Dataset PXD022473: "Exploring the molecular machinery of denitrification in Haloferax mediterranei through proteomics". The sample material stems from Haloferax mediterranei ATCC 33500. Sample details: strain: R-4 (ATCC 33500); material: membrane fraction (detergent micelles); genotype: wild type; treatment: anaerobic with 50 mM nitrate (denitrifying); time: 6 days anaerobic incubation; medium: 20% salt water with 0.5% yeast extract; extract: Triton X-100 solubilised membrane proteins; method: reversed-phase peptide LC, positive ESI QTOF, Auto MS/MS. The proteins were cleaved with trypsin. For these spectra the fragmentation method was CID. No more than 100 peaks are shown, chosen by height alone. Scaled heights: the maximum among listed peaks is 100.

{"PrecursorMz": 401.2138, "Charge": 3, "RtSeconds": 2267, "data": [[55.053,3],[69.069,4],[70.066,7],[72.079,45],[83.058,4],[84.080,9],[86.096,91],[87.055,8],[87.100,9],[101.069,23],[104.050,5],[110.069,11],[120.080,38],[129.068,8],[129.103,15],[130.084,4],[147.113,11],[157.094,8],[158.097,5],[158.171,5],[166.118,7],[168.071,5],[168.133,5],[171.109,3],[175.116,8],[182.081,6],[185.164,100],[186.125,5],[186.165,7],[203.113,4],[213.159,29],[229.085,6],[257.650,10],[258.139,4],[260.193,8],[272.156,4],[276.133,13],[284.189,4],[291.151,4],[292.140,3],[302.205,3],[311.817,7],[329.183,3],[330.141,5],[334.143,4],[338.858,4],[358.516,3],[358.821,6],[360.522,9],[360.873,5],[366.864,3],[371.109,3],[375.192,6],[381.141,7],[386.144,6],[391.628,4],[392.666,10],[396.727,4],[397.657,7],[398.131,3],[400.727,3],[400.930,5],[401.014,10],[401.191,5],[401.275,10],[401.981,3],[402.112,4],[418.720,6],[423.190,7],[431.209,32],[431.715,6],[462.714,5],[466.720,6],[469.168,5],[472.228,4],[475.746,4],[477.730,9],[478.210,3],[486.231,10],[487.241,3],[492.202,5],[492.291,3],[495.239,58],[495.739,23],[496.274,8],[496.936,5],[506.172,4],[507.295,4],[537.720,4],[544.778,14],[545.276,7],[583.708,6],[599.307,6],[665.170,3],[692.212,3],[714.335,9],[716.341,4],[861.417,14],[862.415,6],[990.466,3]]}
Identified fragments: 72.08 = imm. V | 84.08 = imm. K-NH3 | 86.10 = imm. L/I | 87.10 = imm. L/I iso1 | 110.07 = imm. H | 120.08 = imm. F | 129.10 = y1-H2O | 130.08 = y1-NH3 | 147.11 = y1 | 185.16 = a2 | 213.16 = b2 | 276.13 = internal GAF | 291.15 = y5-H2O++ | 431.21 = y7++ | 431.72 = y7++ iso1 | 466.72 = y8++ | 469.17 = internal DDHT | 486.23 = y9-H2O++ | 495.24 = y9++ | 495.74 = y9++ iso1 | 544.78 = y10++ | 545.28 = y10++ iso1 | 599.31 = y5 | 714.34 = y6 | 861.42 = y7 | 862.42 = y7 iso1
Suggested sequence: LVGAFDDHTVK (confidence 0.99)
Modified residues: none | Elemental formula: C54H84N14O17 | Mass error: +4.7 ppm | Cleavages seen: 7 of 10 | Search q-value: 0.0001 | Observed mass: 1200.620 Da | Residues whose order the peaks leave open: D7-V10